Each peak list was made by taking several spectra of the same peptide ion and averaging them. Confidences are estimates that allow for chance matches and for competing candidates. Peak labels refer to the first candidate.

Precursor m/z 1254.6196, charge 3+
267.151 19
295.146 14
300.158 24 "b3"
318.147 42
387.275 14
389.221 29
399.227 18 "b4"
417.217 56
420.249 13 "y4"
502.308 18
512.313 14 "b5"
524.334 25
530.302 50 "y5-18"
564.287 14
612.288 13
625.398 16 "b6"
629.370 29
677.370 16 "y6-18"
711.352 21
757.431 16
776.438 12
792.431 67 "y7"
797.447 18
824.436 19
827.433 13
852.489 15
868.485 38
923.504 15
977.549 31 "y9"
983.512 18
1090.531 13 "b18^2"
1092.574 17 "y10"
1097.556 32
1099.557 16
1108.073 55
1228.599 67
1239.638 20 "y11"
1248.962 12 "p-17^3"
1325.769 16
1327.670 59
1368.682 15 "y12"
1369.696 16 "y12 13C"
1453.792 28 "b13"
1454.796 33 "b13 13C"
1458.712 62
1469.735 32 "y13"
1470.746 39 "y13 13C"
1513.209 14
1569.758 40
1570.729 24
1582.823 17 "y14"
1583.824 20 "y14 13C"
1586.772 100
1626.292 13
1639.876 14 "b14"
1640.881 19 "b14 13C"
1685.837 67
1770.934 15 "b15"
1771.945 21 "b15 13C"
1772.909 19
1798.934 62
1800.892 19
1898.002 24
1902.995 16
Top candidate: GIEVLLLSDRIDEWMMN[+0.9840]YLTEFDGKPFQSVSK 0.90
Elemental formula: C170H261N39O53S2

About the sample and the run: Derived from Escherichia coli. Fragmentation mode: HCD.